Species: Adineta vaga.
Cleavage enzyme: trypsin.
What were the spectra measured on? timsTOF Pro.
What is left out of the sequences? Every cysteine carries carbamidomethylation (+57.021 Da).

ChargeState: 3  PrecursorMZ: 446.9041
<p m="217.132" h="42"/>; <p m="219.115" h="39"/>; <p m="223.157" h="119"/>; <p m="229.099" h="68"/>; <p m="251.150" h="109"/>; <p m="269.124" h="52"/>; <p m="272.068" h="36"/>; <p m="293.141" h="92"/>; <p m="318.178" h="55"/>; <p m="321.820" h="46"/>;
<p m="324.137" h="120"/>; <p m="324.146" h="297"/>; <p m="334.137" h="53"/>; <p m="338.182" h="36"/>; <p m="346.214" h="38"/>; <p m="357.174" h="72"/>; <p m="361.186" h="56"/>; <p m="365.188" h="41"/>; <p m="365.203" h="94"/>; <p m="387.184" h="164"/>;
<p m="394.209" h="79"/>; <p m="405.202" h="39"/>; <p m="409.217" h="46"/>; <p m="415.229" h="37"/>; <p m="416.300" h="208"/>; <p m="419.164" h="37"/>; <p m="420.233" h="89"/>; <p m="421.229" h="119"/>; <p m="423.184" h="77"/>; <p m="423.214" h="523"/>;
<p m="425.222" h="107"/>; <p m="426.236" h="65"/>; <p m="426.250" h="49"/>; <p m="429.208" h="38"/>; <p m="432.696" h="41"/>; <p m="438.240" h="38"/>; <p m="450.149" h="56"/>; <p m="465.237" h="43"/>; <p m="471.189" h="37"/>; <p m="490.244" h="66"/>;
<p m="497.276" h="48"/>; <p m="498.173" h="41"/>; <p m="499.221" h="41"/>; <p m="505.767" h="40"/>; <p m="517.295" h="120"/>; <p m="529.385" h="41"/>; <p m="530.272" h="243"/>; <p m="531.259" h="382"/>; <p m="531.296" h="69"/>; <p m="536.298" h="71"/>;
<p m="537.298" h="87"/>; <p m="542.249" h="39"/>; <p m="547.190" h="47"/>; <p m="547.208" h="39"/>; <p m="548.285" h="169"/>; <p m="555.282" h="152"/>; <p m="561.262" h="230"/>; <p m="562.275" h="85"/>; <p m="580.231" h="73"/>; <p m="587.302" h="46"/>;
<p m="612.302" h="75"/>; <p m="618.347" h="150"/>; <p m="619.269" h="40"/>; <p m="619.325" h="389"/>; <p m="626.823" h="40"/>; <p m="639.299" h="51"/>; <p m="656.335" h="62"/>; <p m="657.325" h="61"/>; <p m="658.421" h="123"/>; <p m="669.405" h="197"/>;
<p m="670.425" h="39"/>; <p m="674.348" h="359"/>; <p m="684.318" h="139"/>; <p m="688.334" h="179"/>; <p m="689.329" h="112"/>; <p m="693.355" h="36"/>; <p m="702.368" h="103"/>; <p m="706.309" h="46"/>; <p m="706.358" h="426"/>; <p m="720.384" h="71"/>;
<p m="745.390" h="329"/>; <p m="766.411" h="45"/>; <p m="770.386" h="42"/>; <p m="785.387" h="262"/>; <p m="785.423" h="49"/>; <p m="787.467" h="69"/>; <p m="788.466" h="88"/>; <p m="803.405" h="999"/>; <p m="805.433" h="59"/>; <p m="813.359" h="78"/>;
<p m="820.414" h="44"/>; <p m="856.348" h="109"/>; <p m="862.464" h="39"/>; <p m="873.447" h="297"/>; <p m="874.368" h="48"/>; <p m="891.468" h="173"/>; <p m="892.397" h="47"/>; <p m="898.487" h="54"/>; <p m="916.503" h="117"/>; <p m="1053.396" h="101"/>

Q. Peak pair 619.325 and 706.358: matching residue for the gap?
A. Observed 87.033, residue mass 87.032, matched to serine (S).

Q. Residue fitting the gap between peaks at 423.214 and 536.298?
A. The step is 113.084; leucine or isoleucine (L/I) has residue mass 113.084 and matches it.

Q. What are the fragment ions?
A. 405.202 -> b3-H2O, 420.233 -> y3, 423.214 -> b3, 530.272 -> y4-H2O, 531.259 -> y4-NH3, 536.298 -> b4, 548.285 -> y4, 619.325 -> y5, 689.329 -> y6-NH3, 702.368 -> b6-H2O, 706.358 -> y6, 720.384 -> b6, 785.387 -> y7-H2O, 803.405 -> y7, 898.487 -> y8-H2O, 916.503 -> y8

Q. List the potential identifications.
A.
1. VWHIPSAQCLK | 99%

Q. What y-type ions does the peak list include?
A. y3, y4, y5, y6, y7 and y8.

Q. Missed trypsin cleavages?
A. No, none.